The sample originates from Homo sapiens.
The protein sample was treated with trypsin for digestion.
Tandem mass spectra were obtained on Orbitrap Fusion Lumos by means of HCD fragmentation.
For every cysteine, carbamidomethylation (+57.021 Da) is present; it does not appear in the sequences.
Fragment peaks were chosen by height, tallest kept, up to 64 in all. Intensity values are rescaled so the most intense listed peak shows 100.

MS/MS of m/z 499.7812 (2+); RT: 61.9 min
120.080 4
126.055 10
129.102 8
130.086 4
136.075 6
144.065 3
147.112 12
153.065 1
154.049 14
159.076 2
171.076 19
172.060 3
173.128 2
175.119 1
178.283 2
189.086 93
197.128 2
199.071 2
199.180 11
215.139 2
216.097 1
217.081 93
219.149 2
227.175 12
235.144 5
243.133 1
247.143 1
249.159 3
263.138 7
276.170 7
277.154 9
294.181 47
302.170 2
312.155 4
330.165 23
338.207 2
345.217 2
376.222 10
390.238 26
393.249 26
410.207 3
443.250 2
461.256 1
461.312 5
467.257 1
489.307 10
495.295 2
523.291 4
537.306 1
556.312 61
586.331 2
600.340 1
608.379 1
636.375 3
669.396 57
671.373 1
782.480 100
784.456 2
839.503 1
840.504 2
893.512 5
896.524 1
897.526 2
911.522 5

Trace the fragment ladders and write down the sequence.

Neutral precursor mass: 997.548 Da, from m/z 499.7812 at charge 2+.

y series, C-terminal end first, starting from the mass of water plus a proton (19.018):
y1 147.112: +128.094 = K
y2 294.181: +147.069 = F
y3 393.249: +99.068 = V
y4 556.312: +163.063 = Y
y5 669.396: +113.084 = L/I
y6 782.480: +113.084 = L/I
y7 911.522: +129.042 = E
Beyond the last y ion, up to the whole peptide (MH+): 87.03 = S

Reading the b ions from the N-terminus, with a proton (1.007) as the start:
b2 217.081: +216.074 = tentatively D + T, or E + S, order unknown
b3 330.165: +113.084 = L/I
b4 443.250: +113.085 = L/I

The matching sequence is SELIYVFK, which has a calculated mass of 997.548 Da. These steps cannot tell L from I.

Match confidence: 0.99
Interpreted peaks: 120.08: F immonium, 129.10: y1-H2O, 130.09: y1-NH3, 136.08: Y immonium, 147.11: y1, 189.09: a2, 199.07: b2-H2O, 199.18: internal LI-CO, 215.14: internal EL-CO, 217.08: b2, 219.15: internal VF-CO, 227.18: internal LI, 235.14: internal YV-CO, 243.13: internal EL, 247.14: internal VF, 263.14: internal YV, 276.17: y2-H2O, 277.15: y2-NH3, 294.18: y2, 302.17: a3, 312.16: b3-H2O, 330.17: b3, 376.22: y3-NH3, 390.24: internal LIY, 393.25: y3, 410.21: internal YVF, 443.25: b4, 489.31: internal LIYV, 523.29: internal IYVF, 556.31: y4, 669.40: y5, 782.48: y6, 893.51: y7-H2O, 911.52: y7